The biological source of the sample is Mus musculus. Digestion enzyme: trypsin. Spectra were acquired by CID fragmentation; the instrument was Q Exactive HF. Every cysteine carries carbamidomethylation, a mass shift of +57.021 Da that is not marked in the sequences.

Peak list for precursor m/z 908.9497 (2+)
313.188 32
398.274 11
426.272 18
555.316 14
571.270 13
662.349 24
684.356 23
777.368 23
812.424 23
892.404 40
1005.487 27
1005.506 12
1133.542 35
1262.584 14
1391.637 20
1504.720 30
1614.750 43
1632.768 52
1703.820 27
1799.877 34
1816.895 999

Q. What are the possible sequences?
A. IAQLEEQLDN(deam)ETKER (0.98)

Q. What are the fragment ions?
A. b3 = 313.188; a4 = 398.274; b4 = 426.272; b5 = 555.316; y5 = 662.349; b6 = 684.356; y6 = 777.368; b7 = 812.424; y7 = 892.404; y8 = 1005.487; y9 = 1133.542; y10 = 1262.584; y11 = 1391.637; y12 = 1504.720; y13-H2O = 1614.750; y13 = 1632.768; y14 = 1703.820; parent = 1816.895